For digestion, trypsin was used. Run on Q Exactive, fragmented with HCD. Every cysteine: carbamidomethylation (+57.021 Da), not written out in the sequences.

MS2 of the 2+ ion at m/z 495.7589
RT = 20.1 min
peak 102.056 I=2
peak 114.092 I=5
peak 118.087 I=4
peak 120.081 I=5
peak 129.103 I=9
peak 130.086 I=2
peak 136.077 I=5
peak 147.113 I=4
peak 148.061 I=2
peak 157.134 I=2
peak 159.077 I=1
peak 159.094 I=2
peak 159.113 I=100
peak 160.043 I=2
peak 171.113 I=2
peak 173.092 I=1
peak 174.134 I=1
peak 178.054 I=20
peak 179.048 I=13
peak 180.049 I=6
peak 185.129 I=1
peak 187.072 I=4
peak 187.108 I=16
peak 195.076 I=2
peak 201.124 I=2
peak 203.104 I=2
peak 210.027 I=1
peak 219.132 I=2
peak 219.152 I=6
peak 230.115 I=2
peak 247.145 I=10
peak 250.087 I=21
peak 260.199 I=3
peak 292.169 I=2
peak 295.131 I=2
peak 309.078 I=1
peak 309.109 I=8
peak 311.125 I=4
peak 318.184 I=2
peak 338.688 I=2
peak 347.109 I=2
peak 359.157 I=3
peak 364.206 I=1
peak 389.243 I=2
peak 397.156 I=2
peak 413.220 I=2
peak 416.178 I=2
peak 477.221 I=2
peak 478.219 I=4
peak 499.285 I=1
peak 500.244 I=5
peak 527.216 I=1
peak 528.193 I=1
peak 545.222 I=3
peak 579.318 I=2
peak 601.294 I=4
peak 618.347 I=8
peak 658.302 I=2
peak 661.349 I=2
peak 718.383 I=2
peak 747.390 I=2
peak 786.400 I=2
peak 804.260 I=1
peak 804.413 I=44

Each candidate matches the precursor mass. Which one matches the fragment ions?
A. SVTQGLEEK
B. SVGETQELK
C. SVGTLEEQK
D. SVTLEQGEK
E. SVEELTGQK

Answer: B, SVGETQELK. Matching b and y ions: 3 for A, 7 for B, 4 for C, 3 for D and 3 for E.

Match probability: 0.99
Peak assignments:
y1+ +K 147.113
y2+ +L 260.199
y3+ +E 389.243
y5+ +TQ 618.347
y6+ +E 747.390
y7+ +G 804.413
b2+ +SV 187.108
y1-H2O+ 129.103
y1-NH3+ 130.086
y4-H2O+ 499.285
y7-H2O+ 786.400
a2+ 159.113
int(GE-CO) 159.077
int(GE) 187.072
int(TQ) 230.115
int(ETQ) 359.157
int(GETQ) 416.178
E immonium 102.056